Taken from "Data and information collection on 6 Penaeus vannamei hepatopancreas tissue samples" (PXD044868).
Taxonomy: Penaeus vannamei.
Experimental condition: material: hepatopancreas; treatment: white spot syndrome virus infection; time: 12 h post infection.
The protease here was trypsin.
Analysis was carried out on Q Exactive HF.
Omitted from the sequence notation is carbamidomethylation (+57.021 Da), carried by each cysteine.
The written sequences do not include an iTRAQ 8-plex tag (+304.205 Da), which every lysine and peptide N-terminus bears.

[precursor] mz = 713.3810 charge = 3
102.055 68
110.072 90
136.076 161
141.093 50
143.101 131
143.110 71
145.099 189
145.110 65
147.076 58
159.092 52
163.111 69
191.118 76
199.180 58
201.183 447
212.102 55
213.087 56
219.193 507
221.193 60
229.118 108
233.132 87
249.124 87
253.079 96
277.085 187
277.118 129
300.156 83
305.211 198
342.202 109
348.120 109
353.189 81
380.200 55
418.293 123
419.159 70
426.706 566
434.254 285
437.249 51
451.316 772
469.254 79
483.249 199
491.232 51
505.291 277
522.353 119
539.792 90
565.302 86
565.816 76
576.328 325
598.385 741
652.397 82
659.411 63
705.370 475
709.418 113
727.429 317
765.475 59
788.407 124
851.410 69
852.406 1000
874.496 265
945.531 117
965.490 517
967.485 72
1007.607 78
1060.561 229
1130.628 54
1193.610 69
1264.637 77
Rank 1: EAAEM(ox)IIDAFEFK - confident, 99%
Modified residues: oxidation on M5
Molecular formula: C83[13C]14H152N20[15N]2O29S
Calculated mass: 2137.1227 Da
Error: -0.7 ppm
Matched intensity: 61%
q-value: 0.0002
Taxon: Penaeus vannamei
Annotated peaks:
852.41 → b5
451.32 → y1
598.39 → y2
965.49 → b6
705.37 → b4
576.33 → b3
727.43 → y3
434.25 → b1
505.29 → b2
874.50 → y4
1060.56 → y6
305.21 → whole tag
277.09 → EM(ox) internal
277.12 → FE internal
788.41 → b5-CH4SO
945.53 → y5
709.42 → y3-H2O
348.12 → AEM(ox) internal
342.20 → IID internal
229.12 → ID internal
249.12 → FE-CO internal
300.16 → IDA internal
1264.64 → b9
419.16 → AAEM(ox) internal
1193.61 → b8
102.06 → imm E